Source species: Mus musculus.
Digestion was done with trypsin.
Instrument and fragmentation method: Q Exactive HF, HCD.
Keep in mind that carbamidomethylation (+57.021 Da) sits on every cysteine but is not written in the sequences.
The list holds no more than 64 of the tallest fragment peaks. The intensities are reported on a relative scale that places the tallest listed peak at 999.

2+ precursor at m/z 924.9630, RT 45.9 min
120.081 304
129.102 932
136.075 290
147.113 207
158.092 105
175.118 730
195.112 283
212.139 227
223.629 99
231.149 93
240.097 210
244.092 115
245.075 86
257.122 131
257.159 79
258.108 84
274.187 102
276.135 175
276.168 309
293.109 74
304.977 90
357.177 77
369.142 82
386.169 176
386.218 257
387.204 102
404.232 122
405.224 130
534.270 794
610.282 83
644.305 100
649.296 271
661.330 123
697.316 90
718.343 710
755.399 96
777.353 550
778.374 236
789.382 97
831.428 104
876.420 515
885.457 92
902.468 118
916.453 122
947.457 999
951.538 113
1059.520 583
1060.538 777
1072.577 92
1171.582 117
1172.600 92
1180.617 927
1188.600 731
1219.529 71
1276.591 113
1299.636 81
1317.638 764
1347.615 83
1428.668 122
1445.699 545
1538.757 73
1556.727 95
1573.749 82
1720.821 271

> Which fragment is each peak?
immonium F = 120.081, y1-NH3+ = 158.092, y1+ = 175.118, QE-H2O internal = 240.097, QD internal = 244.092, DE internal = 245.075, QQ internal = 257.122, y2-NH3+ = 257.159, QE internal = 258.108, y2+ = 274.187, FQ internal = 276.135, b2+ = 276.168, b3-H2O+ = 386.218, b3-NH3+ = 387.204, b3+ = 404.232, y3+ = 405.224, y4+ = 534.270, b5-NH3+ = 644.305, y5+ = 649.296, b5+ = 661.330, y6+ = 777.353, y13-H2O++ = 778.374, b6+ = 789.382, y7+ = 876.420, b7+ = 902.468, precursor-NH3++ = 916.453, y8+ = 947.457, y9+ = 1060.538, b9+ = 1072.577, y10-NH3+ = 1171.582, y10+ = 1188.600, y11-H2O+ = 1299.636, y11+ = 1317.638, y12-NH3+ = 1428.668, y12+ = 1445.699, y13-NH3+ = 1556.727, y13+ = 1573.749, y14+ = 1720.821

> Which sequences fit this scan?
KFQQEQLAVQDEMVR
Estimated confidence: 99%
Other candidates: none